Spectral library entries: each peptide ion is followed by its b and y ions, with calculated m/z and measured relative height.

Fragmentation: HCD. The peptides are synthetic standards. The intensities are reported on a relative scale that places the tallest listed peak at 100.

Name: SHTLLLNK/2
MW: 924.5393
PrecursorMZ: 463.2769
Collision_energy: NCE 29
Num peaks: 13
147.113 36 y1
225.098 100 b2
244.166 7 y4++
261.156 32 y2
326.146 21 b3
374.240 18 y3
419.761 15 y7++
439.230 16 b4
487.324 14 y4
552.314 22 b5
600.408 15 y5
665.398 11 b6
701.456 52 y6

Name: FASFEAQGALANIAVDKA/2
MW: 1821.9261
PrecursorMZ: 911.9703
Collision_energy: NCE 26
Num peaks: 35
218.150 21 y2
219.113 23 b2
306.145 27 b3
333.177 66 y3
432.245 42 y4
453.213 7 b4
503.282 70 y5
582.256 29 b5
585.828 2 y12++
616.366 16 y6
621.346 3 y13++
653.293 22 b6
685.867 2 y14++
730.409 32 y7
759.402 8 y15++
781.352 26 b7
801.446 50 y8
802.918 11 y16++
838.373 8 b8
909.410 15 b9
914.531 41 y9
985.568 25 y10
1022.494 12 b10
1042.589 100 y11
1093.531 8 b11
1170.648 43 y12
1207.574 6 b12
1241.685 52 y13
1320.658 13 b13
1370.727 22 y14
1391.695 5 b14
1490.764 6 b15
1517.796 4 y15
1604.828 5 y16
1605.791 4 b16

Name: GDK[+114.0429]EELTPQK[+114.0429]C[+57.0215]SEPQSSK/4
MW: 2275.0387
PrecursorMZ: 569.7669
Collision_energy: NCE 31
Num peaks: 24
147.113 2 y1
173.056 2 b2
234.145 3 y2
273.648 12 y5++
321.177 9 y3
337.143 1 b5++
415.194 3 b3
444.209 7 b7++
449.235 2 y4
463.886 4 y11+++
535.263 1 y13+++
544.236 3 b4
546.288 46 y5
582.769 4 y9++
646.799 1 y10++
673.279 13 b5
675.331 3 y6
695.325 100 y11++
745.849 12 y12++
762.363 7 y7
786.363 18 b6
887.411 7 b7
922.393 6 y8
1164.531 4 y9

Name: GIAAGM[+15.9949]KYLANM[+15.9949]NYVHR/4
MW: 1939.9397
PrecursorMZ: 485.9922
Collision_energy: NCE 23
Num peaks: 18
171.113 13 b2
175.119 3 y1
242.150 5 b3
312.178 3 y2
411.246 5 y3
418.198 2 y6++
475.219 4 y7++
510.738 5 y8++
524.587 2 y12+++
543.594 14 y13+++
567.280 21 y9++
574.310 3 y4
590.952 100 y15+++
648.811 3 y10++
688.353 4 y5
712.859 2 y11++
814.887 6 y13++
815.392 4 b15++

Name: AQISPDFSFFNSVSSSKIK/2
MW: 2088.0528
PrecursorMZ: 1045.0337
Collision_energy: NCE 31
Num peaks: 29
147.113 7 y1
200.103 100 b2
260.197 6 y2
313.187 27 b3
388.292 3 y3
400.219 16 b4
475.324 5 y4
562.356 7 y5
612.299 2 b6
649.388 21 y6
739.388 7 y13++
748.456 7 y7
759.367 3 b7
796.901 4 y14++
835.488 14 y8
845.428 62 y15++
846.399 2 b8
888.944 36 y16++
945.486 10 y17++
949.531 21 y9
1009.515 3 y18++
1096.600 23 y10
1243.668 25 y11
1330.700 31 y12
1477.769 19 y13
1592.796 7 y14
1689.848 68 y15
1776.880 21 y16
1889.964 8 y17

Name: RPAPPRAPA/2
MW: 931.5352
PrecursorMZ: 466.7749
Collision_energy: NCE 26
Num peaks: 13
187.108 35 y2
254.161 5 b2
258.145 8 y3
304.679 8 y6++
325.198 4 b3
338.206 35 b6++
373.725 31 b7++
388.724 9 y8++
422.251 7 b4
608.352 13 y6
675.405 3 b6
679.389 6 y7
776.441 100 y8

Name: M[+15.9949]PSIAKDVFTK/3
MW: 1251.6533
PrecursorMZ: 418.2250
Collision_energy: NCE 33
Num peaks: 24
147.113 75 y1
198.118 5 y3++
245.095 17 b2
247.652 3 y4++
248.160 83 y2
332.127 3 b3
369.213 34 y6++
380.189 3 b7++
395.229 100 y3
404.732 43 y7++
429.723 1 b8++
445.212 5 b4
461.274 9 y8++
494.297 44 y4
504.790 22 y9++
516.249 3 b5
553.316 27 y10++
609.324 85 y5
644.344 3 b6
737.419 16 y6
759.371 2 b7
808.456 25 y7
921.540 6 y8
1008.572 9 y9

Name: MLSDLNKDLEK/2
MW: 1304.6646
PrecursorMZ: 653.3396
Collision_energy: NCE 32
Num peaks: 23
147.113 24 y1
245.132 41 b2
276.155 10 y2
332.164 6 b3
389.239 15 y3
430.248 7 y7++
447.191 10 b4
487.761 7 y8++
504.266 15 y4
531.277 47 y9++
560.275 2 b5
587.819 32 y10++
632.361 11 y5
674.318 4 b6
746.404 22 y6
802.413 2 b7
859.488 22 y7
917.440 10 b8
974.515 18 y8
1030.524 5 b9
1061.547 100 y9
1159.566 5 b10
1174.631 14 y10

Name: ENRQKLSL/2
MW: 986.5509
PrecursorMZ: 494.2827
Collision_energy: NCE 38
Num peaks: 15
132.102 44 y1
219.134 100 y2
244.093 3 b2
328.677 6 b5++
332.218 2 y3
385.219 67 b6++
400.194 41 b3
428.735 27 b7++
429.761 6 y7++
460.313 3 y4
528.253 31 b4
656.347 100 b5
769.432 19 b6
856.464 5 b7
858.516 2 y7

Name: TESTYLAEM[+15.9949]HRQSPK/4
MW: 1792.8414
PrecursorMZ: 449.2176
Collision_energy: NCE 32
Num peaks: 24
147.113 13 y1
231.098 32 b2
244.166 21 y2
308.182 1 y5++
318.130 6 b3
331.198 4 y3
367.182 4 y9+++
376.712 7 y6++
404.877 2 y10+++
419.177 5 b4
450.229 14 y7++
459.256 2 y4
514.751 21 y8++
550.269 100 y9++
582.241 4 b5
606.811 53 y10++
615.357 6 y5
688.343 23 y11++
738.867 3 y12++
752.416 10 y6
782.383 1 y13++
899.452 2 y7
1028.494 1 y8
1099.531 1 y9

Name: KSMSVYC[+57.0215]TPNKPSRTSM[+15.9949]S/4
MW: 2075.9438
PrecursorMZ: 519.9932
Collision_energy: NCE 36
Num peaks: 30
106.050 26 y1
216.134 6 b2
253.085 3 y2
340.117 1 y3
347.175 8 b3
348.673 4 b6++
374.185 6 y10+++
391.179 4 y7++
434.207 31 b4
455.227 9 y8++
461.211 2 y12+++
494.236 4 b13+++
512.248 11 y9++
533.275 100 b5
546.269 2 b14+++
560.774 93 y10++
608.963 2 b16+++
611.298 44 y11++
657.974 2 b17+++
684.298 3 y6
691.314 35 y12++
696.339 22 b6
697.334 9 b12++
740.850 6 b13++
772.845 14 y13++
781.351 51 y7
856.369 4 b7
909.446 5 y8
1023.489 3 y9
1120.542 5 y10

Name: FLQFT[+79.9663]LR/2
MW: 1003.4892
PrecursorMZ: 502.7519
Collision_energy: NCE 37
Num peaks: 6
175.119 100 y1
261.160 41 b2
288.203 96 y2
389.218 12 b3
616.285 14 y4
857.428 12 y6